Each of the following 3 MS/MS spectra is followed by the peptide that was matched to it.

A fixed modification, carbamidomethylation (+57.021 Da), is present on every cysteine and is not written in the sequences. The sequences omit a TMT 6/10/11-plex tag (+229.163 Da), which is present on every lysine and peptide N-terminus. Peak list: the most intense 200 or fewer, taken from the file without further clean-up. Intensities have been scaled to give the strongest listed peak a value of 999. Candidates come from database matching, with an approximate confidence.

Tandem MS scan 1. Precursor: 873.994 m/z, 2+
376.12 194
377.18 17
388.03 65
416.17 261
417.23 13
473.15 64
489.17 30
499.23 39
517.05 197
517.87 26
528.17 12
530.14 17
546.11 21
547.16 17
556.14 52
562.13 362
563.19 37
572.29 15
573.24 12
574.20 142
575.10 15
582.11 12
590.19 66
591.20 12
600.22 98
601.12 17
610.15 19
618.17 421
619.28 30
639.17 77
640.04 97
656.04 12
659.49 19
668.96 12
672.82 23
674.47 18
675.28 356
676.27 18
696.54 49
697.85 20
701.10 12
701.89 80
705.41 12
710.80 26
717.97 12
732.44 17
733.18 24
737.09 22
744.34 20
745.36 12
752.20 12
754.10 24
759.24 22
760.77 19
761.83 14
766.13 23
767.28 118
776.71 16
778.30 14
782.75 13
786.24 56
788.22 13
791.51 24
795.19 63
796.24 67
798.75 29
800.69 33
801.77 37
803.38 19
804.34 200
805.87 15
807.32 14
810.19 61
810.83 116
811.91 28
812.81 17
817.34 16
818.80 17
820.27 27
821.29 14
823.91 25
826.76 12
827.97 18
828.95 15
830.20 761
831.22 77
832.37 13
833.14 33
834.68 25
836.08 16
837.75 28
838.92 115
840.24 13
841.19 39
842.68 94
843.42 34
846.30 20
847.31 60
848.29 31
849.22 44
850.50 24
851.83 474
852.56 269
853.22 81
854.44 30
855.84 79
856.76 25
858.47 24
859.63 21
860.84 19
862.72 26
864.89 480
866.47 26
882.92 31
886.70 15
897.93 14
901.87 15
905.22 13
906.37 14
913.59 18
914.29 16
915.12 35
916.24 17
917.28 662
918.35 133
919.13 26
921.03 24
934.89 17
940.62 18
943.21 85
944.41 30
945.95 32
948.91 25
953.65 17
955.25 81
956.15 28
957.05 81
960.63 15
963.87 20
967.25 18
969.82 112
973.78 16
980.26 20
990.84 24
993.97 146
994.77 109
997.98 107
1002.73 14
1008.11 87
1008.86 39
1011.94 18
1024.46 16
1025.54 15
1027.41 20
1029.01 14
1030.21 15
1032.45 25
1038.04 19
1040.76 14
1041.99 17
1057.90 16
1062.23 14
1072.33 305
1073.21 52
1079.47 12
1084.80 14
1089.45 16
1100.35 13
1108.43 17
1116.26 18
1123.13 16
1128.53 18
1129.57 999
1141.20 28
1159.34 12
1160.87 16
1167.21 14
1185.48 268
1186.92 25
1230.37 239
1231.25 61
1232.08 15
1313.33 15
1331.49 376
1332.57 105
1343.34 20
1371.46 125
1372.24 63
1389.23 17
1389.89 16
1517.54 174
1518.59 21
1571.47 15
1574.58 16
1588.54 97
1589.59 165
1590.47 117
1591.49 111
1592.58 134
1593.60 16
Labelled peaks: 376.12 is y1; 562.13 is y2; 675.28 is y3; 804.34 is y4; 917.28 is y5; 1032.45 is y6; 1129.57 is y7; 1230.37 is y8; 1331.49 is y9; 416.17 is b1; 517.05 is b2; 618.17 is b3; 830.20 is b5; 943.21 is b6; 1072.33 is b7; 1185.48 is b8; 1371.46 is b9; 786.24 is y4-H2O; 600.22 is b3-H2O; 388.03 is a1; 489.17 is a2; 590.19 is a3; 864.89 is precursor-H2O²⁺; 377.18 is y1 isotope; 417.23 is b1 isotope; 517.87 is b2 isotope; 563.19 is y2 isotope; 601.12 is b3-H2O isotope; 619.28 is b3 isotope; 676.27 is y3 isotope; 831.22 is b5 isotope; 918.35 is y5 isotope; 944.41 is b6 isotope; 1073.21 is b7 isotope; 1231.25 is y8 isotope; 1332.57 is y9 isotope
Sequences that fit:
1) WTTPDIEIWK - 99%
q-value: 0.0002 | Protein: Teneurin-3 (Tenm3, Q9WTS6) | Residues: 2380-2389 | Residues the ladder does not order: none

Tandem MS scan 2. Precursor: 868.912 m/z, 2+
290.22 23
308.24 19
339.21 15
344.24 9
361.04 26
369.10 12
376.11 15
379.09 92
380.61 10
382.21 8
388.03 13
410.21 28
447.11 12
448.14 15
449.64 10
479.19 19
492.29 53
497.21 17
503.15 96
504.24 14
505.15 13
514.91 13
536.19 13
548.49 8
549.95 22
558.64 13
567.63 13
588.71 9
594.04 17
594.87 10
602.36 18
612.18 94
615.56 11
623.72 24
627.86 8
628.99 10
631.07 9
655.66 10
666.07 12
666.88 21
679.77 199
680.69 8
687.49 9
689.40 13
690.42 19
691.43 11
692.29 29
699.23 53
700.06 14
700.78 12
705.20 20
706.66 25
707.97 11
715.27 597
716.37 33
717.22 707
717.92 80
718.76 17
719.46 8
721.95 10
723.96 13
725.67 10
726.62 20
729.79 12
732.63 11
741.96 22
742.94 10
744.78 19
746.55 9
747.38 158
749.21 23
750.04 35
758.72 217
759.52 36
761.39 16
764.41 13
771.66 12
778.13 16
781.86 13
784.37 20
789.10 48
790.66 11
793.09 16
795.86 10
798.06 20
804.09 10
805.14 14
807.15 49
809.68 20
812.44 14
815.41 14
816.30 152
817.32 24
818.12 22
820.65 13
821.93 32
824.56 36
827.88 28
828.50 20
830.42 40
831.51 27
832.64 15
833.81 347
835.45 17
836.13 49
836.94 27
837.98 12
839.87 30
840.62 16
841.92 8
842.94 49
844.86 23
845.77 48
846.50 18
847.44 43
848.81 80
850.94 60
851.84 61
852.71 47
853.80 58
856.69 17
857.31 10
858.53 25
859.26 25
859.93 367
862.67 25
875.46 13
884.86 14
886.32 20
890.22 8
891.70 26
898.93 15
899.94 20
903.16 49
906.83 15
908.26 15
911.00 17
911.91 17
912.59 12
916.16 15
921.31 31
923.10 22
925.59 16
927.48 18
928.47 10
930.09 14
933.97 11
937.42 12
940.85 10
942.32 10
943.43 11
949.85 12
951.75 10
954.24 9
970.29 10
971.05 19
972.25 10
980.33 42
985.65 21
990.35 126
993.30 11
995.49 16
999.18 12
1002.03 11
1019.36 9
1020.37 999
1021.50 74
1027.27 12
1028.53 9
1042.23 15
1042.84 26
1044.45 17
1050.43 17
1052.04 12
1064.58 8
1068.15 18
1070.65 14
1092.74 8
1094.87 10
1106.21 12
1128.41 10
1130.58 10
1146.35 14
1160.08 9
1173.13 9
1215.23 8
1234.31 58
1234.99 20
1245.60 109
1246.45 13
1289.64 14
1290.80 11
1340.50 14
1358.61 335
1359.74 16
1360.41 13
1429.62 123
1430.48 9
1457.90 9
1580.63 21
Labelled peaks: 379.09 is y4; 492.29 is y5; 717.22 is y7; 990.35 is y10; 503.15 is b3; 747.38 is b5; 1020.37 is b8; 1245.60 is b10; 1358.61 is b11; 1429.62 is b12; 361.04 is y4-H2O; 699.23 is y7-H2O; 886.32 is y9-NH3; 816.30 is b6-H2O; 859.93 is precursor-H2O²⁺; 504.24 is b3 isotope; 700.06 is y7-H2O isotope; 1021.50 is b8 isotope; 1246.45 is b10 isotope; 1359.74 is b11 isotope; 1430.48 is b12 isotope
Sequences that fit:
1) TGDPFSGEPQIASDS - 99%
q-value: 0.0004 | Protein: tRNA (guanine(37)-N(1))-methyltransferase (Trmt5, Q9D0C4) | Residues: 487-501 | Residues the ladder does not order: T1-D3, P4-F5, S6-E8, P9-Q10, S13-S15

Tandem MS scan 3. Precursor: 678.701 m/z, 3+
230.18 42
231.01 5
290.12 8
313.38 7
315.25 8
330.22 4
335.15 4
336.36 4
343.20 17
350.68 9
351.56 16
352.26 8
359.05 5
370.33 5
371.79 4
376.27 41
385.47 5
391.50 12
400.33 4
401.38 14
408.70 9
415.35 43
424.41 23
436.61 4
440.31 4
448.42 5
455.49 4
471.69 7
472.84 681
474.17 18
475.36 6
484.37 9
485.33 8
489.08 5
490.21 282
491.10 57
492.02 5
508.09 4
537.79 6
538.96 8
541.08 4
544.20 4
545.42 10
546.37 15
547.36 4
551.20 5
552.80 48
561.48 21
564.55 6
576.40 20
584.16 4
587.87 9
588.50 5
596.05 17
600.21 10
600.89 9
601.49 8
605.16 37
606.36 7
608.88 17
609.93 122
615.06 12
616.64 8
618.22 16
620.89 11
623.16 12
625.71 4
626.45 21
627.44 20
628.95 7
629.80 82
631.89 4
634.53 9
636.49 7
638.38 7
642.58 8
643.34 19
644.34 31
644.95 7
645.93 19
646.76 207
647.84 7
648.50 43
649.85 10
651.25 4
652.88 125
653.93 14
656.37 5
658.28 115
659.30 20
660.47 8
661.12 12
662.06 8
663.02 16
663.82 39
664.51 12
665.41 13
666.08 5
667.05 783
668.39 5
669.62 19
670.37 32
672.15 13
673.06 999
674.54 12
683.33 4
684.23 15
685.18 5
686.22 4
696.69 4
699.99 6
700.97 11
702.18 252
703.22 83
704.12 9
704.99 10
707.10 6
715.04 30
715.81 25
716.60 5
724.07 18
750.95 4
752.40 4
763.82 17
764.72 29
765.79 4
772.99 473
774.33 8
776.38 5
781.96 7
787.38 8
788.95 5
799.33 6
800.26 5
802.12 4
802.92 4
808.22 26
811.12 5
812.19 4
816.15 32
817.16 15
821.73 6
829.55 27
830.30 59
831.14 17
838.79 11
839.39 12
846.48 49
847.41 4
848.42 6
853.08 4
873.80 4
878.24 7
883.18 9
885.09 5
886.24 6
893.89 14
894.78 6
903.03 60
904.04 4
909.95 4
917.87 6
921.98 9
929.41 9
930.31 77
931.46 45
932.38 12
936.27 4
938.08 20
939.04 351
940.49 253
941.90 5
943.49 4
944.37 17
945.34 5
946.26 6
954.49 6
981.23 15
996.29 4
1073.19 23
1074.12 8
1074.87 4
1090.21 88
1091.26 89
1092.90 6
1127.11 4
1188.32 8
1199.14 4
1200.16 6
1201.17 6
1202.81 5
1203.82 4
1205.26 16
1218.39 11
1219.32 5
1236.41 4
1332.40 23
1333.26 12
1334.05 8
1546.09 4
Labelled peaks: 376.27 is y1; 490.21 is y2; 605.16 is y3; 702.18 is y4; 816.15 is y5; 930.31 is y6; 1090.21 is y7; 846.48 is y10²⁺; 829.55 is b3; 415.35 is b3²⁺; 472.84 is b4²⁺; 552.80 is b5²⁺; 609.93 is b6²⁺; 1332.40 is b7; 667.05 is b7²⁺; 772.99 is b9²⁺; 658.28 is b7-NH3²⁺ or b7-H2O²⁺; 491.10 is y2 isotope; 606.36 is y3 isotope; 703.22 is y4 isotope; 817.16 is y5 isotope; 931.46 is y6 isotope; 1333.26 is b7 isotope
Sequences that fit:
1) LKEDCNNPDNK - 99%
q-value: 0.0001 | Protein: SH3 domain-binding protein 4 (Sh3bp4, Q921I6) | Residues: 804-814 | Residues the ladder does not order: K2-E3

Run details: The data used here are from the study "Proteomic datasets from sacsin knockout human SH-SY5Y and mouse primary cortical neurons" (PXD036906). The sample was taken from Mus musculus. Lysates acetone precipitated, reduced, alkylated, trypsin digested, TMT labelled and mixed, high pH reversed-phase fractionated into 24 concatenated fractions; nanoLC C18 on Orbitrap Fusion Lumos in SPS-MS3 mode. Digestion of the proteins employed trypsin. The technique used to fragment the peptides was CID. Fragment m/z values are accurate only to about 0.5.